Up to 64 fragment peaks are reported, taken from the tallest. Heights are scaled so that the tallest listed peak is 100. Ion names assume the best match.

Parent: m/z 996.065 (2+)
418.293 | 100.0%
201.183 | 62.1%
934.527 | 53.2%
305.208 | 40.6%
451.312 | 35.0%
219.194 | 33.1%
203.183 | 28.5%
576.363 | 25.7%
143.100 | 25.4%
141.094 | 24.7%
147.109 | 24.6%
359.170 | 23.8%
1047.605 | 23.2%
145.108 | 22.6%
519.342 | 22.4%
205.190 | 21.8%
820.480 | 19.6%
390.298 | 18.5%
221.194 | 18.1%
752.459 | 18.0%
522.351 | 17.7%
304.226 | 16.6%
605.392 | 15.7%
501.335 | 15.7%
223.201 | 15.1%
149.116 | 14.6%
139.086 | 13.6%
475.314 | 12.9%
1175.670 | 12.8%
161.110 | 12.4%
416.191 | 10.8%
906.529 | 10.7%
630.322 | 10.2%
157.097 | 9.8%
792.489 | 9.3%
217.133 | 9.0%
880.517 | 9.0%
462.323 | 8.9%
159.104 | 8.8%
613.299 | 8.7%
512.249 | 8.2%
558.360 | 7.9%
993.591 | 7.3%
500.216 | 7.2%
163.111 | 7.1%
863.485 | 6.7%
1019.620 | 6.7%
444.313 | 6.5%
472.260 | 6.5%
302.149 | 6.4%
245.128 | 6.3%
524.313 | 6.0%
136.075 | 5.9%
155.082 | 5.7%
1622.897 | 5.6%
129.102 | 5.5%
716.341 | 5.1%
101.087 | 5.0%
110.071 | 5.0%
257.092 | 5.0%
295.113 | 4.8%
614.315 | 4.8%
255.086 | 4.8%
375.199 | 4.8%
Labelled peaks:
302.149,int. GPF
305.208,whole tag
359.170,int. PFN
375.199,int. FNI
390.298,a1
416.191,int. GPFN
418.293,b1
451.312,y1
501.335,b2-18
519.342,b2
522.351,y2
558.360,b3-18
576.363,b3
605.392,y3-64
752.459,y4-64
792.489,a5
820.480,b5
880.517,y5-64
906.529,a6
934.527,b6
993.591,y6-64
1047.605,b7
1175.670,b8
Candidate: (+304.21)-ITGPFNIQFM(+15.99)AK(+304.21) [0.99]
Elemental formula: C78[13C]14H147N21[15N]2O23S; Monoisotopic mass: 1990.1171 Da; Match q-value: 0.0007; Protein: Carbamoyl-phosphate synthase (glutamine-hydrolyzing) (PTTT1_LOCUS19455, A0A8J9TBH4); Residues: 1119-1130; Observed mass: 1990.115 Da; Residues whose order the peaks leave open: P4-F5, F9-M10

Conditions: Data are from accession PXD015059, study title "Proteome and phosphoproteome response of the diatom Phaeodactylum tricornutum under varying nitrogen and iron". Taxon: Phaeodactylum tricornutum. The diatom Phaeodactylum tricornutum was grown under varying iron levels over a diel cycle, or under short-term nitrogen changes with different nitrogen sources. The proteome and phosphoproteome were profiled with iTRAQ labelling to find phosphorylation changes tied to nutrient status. Digested with trypsin. Mass spectrometer: LTQ Orbitrap Velos.